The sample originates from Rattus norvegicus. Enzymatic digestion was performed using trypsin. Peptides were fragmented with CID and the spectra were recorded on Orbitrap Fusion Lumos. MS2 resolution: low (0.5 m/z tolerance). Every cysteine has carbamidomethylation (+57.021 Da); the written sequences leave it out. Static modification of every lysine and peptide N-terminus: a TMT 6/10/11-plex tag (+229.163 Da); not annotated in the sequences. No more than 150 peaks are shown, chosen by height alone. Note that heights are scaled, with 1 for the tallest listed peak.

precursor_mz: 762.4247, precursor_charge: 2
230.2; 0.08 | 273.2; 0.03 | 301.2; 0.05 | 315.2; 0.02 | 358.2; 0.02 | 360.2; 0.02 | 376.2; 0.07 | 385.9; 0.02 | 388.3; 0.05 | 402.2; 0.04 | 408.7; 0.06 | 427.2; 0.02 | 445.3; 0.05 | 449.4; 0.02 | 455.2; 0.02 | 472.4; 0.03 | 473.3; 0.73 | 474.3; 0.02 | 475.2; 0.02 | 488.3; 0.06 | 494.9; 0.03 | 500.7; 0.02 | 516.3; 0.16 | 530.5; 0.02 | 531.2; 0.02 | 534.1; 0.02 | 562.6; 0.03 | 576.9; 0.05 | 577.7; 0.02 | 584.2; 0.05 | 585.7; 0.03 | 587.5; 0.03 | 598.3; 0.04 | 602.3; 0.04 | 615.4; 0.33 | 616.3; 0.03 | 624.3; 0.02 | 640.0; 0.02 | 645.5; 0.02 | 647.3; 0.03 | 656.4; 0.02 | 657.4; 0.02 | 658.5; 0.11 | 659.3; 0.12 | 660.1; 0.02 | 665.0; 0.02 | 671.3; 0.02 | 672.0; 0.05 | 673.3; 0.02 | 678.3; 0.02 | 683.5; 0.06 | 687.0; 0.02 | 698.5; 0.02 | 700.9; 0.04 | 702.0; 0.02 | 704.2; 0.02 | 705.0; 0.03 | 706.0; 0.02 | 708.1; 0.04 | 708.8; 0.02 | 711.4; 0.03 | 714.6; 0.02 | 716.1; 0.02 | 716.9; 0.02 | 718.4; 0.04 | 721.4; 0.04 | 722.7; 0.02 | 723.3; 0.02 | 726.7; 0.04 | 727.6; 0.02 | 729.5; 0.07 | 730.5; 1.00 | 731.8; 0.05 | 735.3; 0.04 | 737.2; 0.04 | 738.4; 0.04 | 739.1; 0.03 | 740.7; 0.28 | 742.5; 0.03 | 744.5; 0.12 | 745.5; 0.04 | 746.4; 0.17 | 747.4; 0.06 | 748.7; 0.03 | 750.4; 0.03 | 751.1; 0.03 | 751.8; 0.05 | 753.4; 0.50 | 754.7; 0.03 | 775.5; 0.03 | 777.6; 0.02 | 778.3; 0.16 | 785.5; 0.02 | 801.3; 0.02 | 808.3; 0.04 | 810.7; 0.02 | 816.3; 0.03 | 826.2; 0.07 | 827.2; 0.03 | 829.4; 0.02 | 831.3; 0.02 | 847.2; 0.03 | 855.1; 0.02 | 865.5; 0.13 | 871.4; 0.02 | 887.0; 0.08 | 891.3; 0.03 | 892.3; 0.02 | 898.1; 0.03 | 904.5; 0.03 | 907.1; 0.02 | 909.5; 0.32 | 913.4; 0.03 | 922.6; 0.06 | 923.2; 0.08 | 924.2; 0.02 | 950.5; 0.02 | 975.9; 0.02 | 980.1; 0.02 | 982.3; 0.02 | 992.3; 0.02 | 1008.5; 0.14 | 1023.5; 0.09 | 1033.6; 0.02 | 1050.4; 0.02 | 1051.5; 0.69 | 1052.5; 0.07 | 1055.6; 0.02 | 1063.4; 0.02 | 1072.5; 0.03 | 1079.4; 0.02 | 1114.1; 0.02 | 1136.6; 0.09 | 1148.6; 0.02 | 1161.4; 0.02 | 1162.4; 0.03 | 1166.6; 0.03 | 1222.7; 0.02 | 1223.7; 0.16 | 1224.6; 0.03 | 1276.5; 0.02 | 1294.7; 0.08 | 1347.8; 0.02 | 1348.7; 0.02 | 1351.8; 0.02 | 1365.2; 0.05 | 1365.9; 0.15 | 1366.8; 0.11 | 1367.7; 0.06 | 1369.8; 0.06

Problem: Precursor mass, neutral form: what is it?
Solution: 1522.835 Da. Working: subtract the proton mass 1.00728 from the m/z, then multiply by 2.

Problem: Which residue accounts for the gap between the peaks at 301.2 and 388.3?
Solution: Here the gap is 87.1, a match for serine (S) with its residue mass of 87.0.

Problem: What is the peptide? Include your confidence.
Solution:
* ASGAVYSGEPK: very strong, 99%

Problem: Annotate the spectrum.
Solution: 273.2 is a1, 301.2 is b1, 376.2 is y1, 388.3 is b2, 427.2 is b3-H2O, 445.3 is b3, 473.3 is y2, 474.3 is y2 13C, 488.3 is a4, 516.3 is b4, 602.3 is y3, 615.4 is b5, 616.3 is b5 13C, 659.3 is y4, 660.1 is y4 13C, 746.4 is y5, 747.4 is y5 13C, 750.4 is a6, 753.4 is prec-H2O++, 778.3 is b6, 865.5 is b7, 904.5 is b8-H2O, 909.5 is y6, 922.6 is b8, 1008.5 is y7, 1023.5 is a9, 1033.6 is b9-H2O, 1051.5 is b9, 1052.5 is b9 13C, 1136.6 is y9, 1148.6 is b10, 1223.7 is y10, 1224.6 is y10 13C